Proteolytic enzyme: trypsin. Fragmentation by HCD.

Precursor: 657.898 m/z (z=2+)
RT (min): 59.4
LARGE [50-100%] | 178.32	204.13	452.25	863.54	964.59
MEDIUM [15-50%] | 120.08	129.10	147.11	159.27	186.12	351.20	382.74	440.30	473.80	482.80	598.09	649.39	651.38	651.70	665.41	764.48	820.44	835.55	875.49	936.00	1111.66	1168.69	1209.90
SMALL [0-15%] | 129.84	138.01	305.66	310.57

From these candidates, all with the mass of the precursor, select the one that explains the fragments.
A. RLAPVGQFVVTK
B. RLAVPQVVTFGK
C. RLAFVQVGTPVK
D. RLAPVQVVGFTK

The answer is B.

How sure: very high, 99%
Fragment annotation: 863.54 is b8 | 452.25 is y4 | 204.13 is y2 | 964.59 is b9 | 1111.66 is b10 | 440.30 is b4 | 351.20 is y3 | 1168.69 is b11 | 147.11 is y1 | 665.41 is b6 | 764.48 is b7 | 875.49 is y8 | 120.08 is F immonium | 482.80 is b9²⁺ | 382.74 is b7²⁺ | 649.39 is precursor-NH3²⁺ | 835.55 is a8 | 186.12 is y2-H2O | 473.80 is b9-H2O²⁺ | 129.10 is y1-H2O